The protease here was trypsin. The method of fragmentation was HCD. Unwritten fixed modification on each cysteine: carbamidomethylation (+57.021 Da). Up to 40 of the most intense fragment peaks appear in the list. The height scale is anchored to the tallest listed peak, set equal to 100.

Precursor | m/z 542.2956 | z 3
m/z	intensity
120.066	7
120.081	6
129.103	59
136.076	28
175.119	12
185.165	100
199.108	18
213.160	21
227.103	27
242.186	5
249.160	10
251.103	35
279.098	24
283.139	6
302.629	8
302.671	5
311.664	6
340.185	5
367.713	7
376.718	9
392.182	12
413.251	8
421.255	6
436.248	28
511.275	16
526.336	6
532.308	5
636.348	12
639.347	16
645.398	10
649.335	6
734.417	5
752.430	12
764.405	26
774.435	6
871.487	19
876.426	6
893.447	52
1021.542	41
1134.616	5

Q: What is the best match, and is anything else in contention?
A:
- VLDYIKEQNTFVR - very strong, 99%

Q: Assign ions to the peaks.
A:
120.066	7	?
120.081	6	F immonium
129.103	59	?
136.076	28	Y immonium
175.119	12	y1
185.165	100	a2
199.108	18	?
213.160	21	b2
227.103	27	?
242.186	5	internal IK
249.160	10	?
251.103	35	internal DY-28
279.098	24	internal DY
283.139	6	?
302.629	8	?
302.671	5	?
311.664	6	?
340.185	5	?
367.713	7	?
376.718	9	?
392.182	12	internal LDY
413.251	8	?
421.255	6	y3
436.248	28	?
511.275	16	y8^2
526.336	6	?
532.308	5	?
636.348	12	y5
639.347	16	?
645.398	10	?
649.335	6	?
734.417	5	?
752.430	12	?
764.405	26	y6
774.435	6	?
871.487	19	?
876.426	6	y7-17
893.447	52	y7
1021.542	41	y8
1134.616	5	y9